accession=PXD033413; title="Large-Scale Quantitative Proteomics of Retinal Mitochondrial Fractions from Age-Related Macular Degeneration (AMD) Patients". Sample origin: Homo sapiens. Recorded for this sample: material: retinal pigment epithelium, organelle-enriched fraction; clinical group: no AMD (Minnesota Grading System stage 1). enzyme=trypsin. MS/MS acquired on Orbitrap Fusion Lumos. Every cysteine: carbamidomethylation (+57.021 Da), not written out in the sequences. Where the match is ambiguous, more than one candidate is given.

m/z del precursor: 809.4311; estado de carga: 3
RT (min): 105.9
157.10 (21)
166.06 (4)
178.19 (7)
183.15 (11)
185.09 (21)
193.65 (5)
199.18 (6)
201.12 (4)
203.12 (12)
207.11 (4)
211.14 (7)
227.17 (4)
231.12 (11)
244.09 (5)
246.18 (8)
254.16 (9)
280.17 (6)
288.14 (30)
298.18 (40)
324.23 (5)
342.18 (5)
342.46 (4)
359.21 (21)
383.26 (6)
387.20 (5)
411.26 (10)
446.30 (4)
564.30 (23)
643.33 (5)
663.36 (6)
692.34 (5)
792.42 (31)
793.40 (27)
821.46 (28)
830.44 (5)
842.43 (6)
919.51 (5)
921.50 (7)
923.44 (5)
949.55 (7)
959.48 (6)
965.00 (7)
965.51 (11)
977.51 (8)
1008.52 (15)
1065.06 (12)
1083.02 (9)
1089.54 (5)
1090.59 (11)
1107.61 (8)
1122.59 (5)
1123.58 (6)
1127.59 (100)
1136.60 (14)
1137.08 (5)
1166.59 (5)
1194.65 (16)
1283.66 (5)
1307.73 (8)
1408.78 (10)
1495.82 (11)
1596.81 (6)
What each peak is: y2 at 246.18, y4 at 446.30, y7 at 821.46, y8 at 949.55, y10 at 1107.61, y11 at 1194.65, y12 at 1307.73, y13 at 1408.78, y14 at 1495.82, y18^2 at 921.50, y19^2 at 965.00, y20^2 at 1008.52, y21^2 at 1065.06, b2 at 185.09, b3 at 298.18, b4 at 411.26, b9 at 830.44, y10-NH3 at 1090.59, b3-H2O at 280.17, a2 at 157.10, a4 at 383.26, PIL internal at 324.23, y19^2 isotope at 965.51
Call: SPILSSSASTSTLSSAKPFMSLVK
Chance of being right: 99%
Mods: none
Molecular formula: C106H180N26O36S
Calculated monoisotopic mass: 2425.2774 Da
Mass error: -2.5 ppm
Explained intensity: 39%
Protein match: Testis-expressed protein 2 (TEX2, Q8IWB9)
Location: 170-193
Species: Homo sapiens
Measured neutral mass: 2425.271 Da